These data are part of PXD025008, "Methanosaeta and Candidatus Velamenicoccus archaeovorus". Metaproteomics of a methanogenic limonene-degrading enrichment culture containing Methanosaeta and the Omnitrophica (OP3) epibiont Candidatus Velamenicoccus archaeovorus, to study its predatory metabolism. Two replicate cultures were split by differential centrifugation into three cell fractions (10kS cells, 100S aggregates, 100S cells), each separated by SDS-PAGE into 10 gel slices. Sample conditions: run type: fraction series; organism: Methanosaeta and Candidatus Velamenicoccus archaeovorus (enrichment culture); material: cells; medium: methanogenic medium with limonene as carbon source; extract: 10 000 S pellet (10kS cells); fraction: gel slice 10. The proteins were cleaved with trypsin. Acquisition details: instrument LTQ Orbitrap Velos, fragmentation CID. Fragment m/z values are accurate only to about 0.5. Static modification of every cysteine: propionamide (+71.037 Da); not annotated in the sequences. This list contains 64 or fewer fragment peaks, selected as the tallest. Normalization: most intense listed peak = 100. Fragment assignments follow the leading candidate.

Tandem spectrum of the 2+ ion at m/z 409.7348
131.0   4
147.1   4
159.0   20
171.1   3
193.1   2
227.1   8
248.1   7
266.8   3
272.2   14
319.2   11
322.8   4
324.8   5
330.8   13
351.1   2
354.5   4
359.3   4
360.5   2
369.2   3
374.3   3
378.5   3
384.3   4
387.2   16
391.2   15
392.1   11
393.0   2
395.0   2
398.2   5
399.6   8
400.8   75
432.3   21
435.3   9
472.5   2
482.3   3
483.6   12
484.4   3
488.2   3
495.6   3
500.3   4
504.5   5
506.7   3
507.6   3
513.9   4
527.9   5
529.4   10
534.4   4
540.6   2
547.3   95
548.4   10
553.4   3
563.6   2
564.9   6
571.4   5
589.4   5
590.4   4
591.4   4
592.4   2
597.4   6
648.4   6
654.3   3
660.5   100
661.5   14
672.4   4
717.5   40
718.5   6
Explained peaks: y1 = 147.1, y2 = 248.1, y3 = 319.2, y4 = 432.3, y5 = 547.3, y6 = 660.5, y6 2+ = 330.8, y7 = 717.5, b2 = 159.0, b3 = 272.2, b4 = 387.2, b5 = 500.3, b6 = 571.4, b7 = 672.4, y5-H2O = 529.4, b4-H2O = 369.2, b5-H2O = 482.3, b6-H2O = 553.4, b7-H2O = 654.3, a2 = 131.0, parent-H2O 2+ = 400.8, y5 iso1 = 548.4, y6 iso1 = 661.5, y7 iso1 = 718.5
Interpretation: TGLDLATK
P(correct): 99%
Modified residues: none
Chemical formula: C35H63N9O13
Monoisotopic mass: 817.4545 Da
Bond coverage: 7 of 7
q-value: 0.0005
Neutral mass: 817.455 Da
Residues whose order the peaks leave open: none